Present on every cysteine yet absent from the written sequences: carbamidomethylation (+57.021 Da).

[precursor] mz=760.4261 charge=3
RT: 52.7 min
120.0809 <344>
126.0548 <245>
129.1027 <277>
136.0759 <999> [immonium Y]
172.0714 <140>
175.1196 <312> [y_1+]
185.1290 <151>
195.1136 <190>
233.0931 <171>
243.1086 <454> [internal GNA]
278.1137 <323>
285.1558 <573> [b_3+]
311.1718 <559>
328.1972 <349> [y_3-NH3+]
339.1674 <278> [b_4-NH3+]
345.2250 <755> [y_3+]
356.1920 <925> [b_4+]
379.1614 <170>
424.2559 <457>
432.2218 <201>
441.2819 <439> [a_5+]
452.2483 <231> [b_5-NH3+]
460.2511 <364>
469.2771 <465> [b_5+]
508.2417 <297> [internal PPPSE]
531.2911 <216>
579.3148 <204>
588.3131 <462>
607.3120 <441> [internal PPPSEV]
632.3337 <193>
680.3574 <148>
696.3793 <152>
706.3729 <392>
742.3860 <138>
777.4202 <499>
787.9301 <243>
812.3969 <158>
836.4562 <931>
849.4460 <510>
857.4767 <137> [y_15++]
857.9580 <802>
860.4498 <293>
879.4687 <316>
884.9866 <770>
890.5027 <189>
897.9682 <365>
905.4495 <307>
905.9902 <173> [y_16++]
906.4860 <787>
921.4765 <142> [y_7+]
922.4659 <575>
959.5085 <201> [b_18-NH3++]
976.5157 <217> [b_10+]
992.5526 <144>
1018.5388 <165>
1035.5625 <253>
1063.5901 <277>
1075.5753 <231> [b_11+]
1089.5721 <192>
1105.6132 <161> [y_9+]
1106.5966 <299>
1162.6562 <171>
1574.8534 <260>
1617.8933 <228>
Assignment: LGNALPPPSEVVALYK(+43.01)QNGIR - moderate, 80%; or none of these - very low, 20%

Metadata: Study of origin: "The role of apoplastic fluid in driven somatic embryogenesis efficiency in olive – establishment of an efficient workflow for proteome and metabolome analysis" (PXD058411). Sample from Olea europaea subsp. europaea. Sample details: strain: cultivar Galega vulgar, embryogenic line; material: conditioned culture medium (secretome). The enzyme used for digestion was trypsin. MS/MS acquired on Orbitrap Exploris 240.